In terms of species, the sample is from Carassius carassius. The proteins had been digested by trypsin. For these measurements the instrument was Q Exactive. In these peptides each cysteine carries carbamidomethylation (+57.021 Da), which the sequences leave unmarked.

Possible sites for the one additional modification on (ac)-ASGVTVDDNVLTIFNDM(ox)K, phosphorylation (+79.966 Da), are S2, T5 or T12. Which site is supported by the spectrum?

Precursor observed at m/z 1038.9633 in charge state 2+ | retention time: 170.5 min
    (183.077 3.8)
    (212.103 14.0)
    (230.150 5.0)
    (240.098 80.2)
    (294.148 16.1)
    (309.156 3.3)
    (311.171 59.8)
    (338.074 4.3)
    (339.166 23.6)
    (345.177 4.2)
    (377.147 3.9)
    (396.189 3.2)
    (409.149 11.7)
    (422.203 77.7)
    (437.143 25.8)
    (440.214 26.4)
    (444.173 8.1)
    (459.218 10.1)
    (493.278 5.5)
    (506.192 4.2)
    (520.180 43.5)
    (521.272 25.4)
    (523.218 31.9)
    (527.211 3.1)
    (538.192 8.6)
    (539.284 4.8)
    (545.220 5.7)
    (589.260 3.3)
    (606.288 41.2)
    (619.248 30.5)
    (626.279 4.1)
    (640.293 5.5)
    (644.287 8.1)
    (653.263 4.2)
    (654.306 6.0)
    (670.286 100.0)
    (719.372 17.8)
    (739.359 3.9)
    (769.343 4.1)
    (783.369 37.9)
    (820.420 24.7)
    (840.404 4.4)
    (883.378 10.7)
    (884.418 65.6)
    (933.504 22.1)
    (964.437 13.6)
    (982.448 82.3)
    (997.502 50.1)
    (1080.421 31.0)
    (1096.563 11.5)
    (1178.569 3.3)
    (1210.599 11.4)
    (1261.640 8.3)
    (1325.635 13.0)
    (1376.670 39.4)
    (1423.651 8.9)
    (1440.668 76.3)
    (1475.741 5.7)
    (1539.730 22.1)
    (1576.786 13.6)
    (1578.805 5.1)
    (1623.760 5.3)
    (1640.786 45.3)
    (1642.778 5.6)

The ions b3 at 338.074, b4 at 437.143 and y14 at 1640.786 fit S2 and not T5. y7 at 884.418, y8 at 997.502 and y12 at 1440.668: consistent with S2, not with T12. The residue carrying it is S2: (ac)-AS(ph)GVTVDDNVLTIFNDM(ox)K.

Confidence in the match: secure
Identified fragments:
  183.077 b2-98
  230.150 y2-64
  240.098 b3-98
  294.148 y2
  338.074 b3
  339.166 b4-98
  345.177 y3-64
  377.147 int FND
  409.149 a4
  437.143 b4
  440.214 b5-98
  444.173 int VDDN
  459.218 y4-64
  506.192 y4-17
  520.180 b5-18
  523.218 y4
  538.192 b5
  539.284 b6-98
  606.288 y5-64
  619.248 b6-18
  653.263 y5-17
  654.306 b7-98
  670.286 y5
  719.372 y6-64
  769.343 b8-98
  783.369 y6
  820.420 y7-64
  883.378 b9-98
  884.418 y7
  933.504 y8-64
  982.448 y17^2
  997.502 y8
  1080.421 b10
  1096.563 y9
  1261.640 y11-64
  1325.635 y11
  1376.670 y12-64
  1423.651 y12-17
  1440.668 y12
  1475.741 y13-64
  1539.730 y13
  1576.786 y14-64
  1623.760 y14-17
  1640.786 y14